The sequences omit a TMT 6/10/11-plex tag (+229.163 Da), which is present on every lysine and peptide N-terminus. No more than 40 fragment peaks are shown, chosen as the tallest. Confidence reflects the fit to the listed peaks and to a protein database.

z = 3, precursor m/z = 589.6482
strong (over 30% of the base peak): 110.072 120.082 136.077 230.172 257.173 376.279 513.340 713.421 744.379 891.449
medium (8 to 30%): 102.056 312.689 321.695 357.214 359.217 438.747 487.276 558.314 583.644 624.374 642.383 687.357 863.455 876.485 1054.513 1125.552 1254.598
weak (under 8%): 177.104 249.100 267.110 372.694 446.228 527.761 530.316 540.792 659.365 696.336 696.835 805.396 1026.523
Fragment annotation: imm E 102.06, imm H 110.07, imm F 120.08, imm Y 136.08, cleaved tag 230.17, internal EH-H2O 249.10, y2^2 257.17, internal EH 267.11, y3-H2O^2 312.69, y3^2 321.70, y4^2 357.21, b1 359.22, y1 376.28, y5^2 438.75, b2 487.28, y2 513.34, a3 530.32, y7^2 540.79, b3 558.31, precursor-H2O^3 583.64, y3-H2O 624.37, y3 642.38, a4 659.37, b4 687.36, b10^2 696.34, b10^2 iso1 696.84, y4 713.42, b5 744.38, a6 863.46, y5 876.49, b6 891.45, a7 1026.52, b7 1054.51, b8 1125.55, b9 1254.60
Sequence: EQAEGFYAEHK [near certain]
Modifications: only the fixed ones | Error: +10.6 ppm | Measured neutral mass: 1765.923 Da | Stretches of unproven order: none

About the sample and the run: A single TMT-labelled proteomics run of an Erwinia sample, apparently testing acquisition settings (Top10 HCD, isolation width 2, stepped collision energy 45, 60 min gradient). The peptides result from digestion with trypsin. Fragmentation mode: HCD.